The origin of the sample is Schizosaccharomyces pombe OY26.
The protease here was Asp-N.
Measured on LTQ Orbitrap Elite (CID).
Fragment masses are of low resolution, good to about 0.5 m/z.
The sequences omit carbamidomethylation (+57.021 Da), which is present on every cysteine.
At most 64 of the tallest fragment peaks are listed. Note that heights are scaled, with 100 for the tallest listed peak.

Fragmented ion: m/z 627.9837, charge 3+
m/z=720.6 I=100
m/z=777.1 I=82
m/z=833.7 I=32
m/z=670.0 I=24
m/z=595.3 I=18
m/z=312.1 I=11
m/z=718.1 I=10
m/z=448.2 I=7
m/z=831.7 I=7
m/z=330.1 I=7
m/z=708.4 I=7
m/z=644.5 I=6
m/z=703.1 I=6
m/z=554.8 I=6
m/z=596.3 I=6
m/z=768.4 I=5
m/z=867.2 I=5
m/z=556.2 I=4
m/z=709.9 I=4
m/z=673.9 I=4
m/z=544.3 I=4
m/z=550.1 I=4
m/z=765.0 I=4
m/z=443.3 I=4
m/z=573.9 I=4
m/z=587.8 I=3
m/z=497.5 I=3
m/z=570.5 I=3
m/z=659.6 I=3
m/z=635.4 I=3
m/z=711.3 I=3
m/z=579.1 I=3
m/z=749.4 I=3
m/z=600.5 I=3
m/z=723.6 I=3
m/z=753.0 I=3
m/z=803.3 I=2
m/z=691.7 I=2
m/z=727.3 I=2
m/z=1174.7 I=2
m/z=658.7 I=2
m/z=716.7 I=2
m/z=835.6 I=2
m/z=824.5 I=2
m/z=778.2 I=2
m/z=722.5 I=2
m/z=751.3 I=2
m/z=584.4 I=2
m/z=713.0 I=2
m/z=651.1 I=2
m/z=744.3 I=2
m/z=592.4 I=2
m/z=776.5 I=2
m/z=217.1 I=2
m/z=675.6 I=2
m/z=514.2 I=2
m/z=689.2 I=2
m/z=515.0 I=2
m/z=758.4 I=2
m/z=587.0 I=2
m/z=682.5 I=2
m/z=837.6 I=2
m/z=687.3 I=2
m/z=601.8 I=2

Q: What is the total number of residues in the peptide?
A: Residues: 16.

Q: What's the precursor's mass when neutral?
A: Taking the proton mass 1.00728 off the m/z and then multiplying by 3 gives 1880.929 Da.

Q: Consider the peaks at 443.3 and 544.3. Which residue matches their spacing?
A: Gap of 101.0 observed, consistent with residue mass 101.0 for threonine (T).

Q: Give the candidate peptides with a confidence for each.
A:
  DTIITTEDRELFARAM (confident, 99%)

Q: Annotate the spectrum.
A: 720.6 y12++; 777.1 y13++; 833.7 y14++; 670.0 y11++; 595.3 y5; 312.1 b3-H2O; 718.1 b12++; 448.2 y4; 330.1 b3; 708.4 y6; 644.5 b11++; 596.3 y5 isotope; 867.2 b15++; 544.3 b5; 443.3 b4; 587.8 b10++; 1174.7 b10; 217.1 b2

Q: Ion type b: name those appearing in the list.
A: b2, b3, b4, b5, b10, b11, b12 and b15.